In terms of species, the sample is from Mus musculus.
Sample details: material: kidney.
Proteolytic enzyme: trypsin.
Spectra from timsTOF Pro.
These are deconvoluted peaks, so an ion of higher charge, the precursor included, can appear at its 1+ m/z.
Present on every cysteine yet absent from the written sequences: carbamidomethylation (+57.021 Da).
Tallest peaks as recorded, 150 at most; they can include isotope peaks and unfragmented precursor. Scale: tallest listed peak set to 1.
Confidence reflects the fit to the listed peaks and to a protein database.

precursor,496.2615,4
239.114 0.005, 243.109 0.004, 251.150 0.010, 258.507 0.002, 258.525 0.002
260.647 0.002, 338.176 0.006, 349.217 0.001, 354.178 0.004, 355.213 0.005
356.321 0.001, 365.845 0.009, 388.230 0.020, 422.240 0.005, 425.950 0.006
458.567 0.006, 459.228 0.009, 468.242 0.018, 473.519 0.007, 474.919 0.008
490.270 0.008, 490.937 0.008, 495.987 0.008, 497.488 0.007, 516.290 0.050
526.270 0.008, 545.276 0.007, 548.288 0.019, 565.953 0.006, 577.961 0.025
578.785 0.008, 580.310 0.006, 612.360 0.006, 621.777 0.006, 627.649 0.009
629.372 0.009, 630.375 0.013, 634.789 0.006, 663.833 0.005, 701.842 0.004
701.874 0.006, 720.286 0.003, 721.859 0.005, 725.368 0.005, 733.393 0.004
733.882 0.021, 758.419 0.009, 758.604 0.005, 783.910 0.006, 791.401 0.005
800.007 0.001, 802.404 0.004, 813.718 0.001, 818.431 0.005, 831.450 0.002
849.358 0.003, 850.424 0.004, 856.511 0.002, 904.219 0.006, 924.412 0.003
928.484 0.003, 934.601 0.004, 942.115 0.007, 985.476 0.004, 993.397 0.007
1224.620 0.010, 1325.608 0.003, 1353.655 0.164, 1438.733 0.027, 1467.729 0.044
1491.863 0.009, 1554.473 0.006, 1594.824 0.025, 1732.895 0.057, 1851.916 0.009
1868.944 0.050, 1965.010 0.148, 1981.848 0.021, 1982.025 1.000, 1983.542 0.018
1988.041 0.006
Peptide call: LHVK[hydroxyisobutyryl]EHQHEEIQNVR [0.35]
Neutral mass: 1981.017 Da
Marked peaks: 251.150 b2, 388.230 y3, 516.290 y4, 548.288 b8(2+), 577.961 y13(3+), 580.310 internal HVK[hydroxyisobutyryl]E, 629.372 y5, 725.368 b11-NH3(2+), 733.882 b11(2+), 758.419 y6, 1224.620 b9, 1353.655 b10, 1851.916 y14-NH3, 1868.944 y14, 1982.025 precursor